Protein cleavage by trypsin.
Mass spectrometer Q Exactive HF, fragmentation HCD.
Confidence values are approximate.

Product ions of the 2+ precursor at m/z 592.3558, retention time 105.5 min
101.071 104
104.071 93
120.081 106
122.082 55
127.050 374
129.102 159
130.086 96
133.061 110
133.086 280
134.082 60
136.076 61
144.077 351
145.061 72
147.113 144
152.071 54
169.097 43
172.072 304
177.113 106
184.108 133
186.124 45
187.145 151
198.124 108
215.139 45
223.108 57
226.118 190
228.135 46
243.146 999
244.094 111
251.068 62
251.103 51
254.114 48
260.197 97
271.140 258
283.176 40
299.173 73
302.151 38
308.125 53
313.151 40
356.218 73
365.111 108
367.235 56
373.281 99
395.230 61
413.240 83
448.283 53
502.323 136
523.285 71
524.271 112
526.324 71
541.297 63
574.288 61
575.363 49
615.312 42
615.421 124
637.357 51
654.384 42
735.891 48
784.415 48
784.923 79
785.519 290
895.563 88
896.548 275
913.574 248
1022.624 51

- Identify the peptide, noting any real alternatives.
  [+57.0215]-NVQGIIEILK (probable, 85%)

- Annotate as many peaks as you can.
  147.113 → y1 +K
260.197 → y2 +L
373.281 → y3 +I
502.323 → y4 +E
785.519 → y7 +GII
913.574 → y8 +Q
172.072 → b1 +[+57.0215]-N
271.140 → b2 +V
129.102 → y1-H2O
130.086 → y1-NH3
895.563 → y8-H2O
896.548 → y8-NH3
448.283 → y8-H2O^2
254.114 → b2-NH3
144.077 → a1
243.146 → a2
228.135 → int. VQ
299.173 → int. QGI
356.218 → int. IIE
413.240 → int. GIIE
101.071 → immonium Q

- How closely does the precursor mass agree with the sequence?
  Compared with the calculated m/z (592.3559), the error amounts to -0.1 ppm.

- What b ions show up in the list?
  b1 and b2.